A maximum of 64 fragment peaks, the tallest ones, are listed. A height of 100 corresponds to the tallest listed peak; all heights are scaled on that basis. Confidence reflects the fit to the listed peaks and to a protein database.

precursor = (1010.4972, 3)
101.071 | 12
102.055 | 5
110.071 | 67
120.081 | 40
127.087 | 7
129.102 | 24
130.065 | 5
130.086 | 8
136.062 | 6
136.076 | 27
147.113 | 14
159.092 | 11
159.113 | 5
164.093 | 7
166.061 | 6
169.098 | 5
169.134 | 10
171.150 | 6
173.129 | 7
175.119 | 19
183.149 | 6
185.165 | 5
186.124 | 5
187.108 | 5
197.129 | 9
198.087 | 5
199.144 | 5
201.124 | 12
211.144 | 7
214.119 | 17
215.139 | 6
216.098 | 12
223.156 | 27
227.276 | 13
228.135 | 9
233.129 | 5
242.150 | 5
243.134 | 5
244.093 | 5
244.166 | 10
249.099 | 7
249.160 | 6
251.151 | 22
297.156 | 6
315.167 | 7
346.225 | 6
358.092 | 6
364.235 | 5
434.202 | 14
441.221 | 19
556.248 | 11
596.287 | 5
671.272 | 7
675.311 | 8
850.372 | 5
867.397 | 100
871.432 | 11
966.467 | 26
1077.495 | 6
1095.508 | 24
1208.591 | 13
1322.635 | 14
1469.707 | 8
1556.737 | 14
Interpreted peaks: y1 +R (175.119); y3 +HE (441.221); y4 +D (556.248); y5 +D (671.272); y7 +PV (867.397); y7(2+) (434.202); y8 +V (966.467); y9 +E (1095.508); y10 +L (1208.591); y11 +N (1322.635); y12 +F (1469.707); y13 +S (1556.737); b2 +VN (214.119); b3 +T (315.167); y7-NH3 (850.372); y9-H2O (1077.495); y10-NH3(2+) (596.287); b3-H2O (297.156); a2 (186.124); VP-CO internal (169.134); SL-CO internal (173.129); VP internal (197.129); NT-H2O internal (198.087); SL internal (201.124); LE-CO internal (215.139); NT internal (216.098); NL internal (228.135); LQ internal (242.150); LE internal (243.134); imm Q (101.071); imm E (102.055); imm H (110.071); imm F (120.081); imm W (159.092)
First choice: VNTNTWQTSLSLQSFNLEVPVDDHER
ID confidence: 99%
Formula: C131H201N37O46; Calculated mass: 3028.4526 Da; Bonds covered: 13 of 25; Observed mass: 3028.470 Da; Cleavage: one end was not made by the enzyme

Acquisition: The protease used was trypsin. Fragmentation | HCD.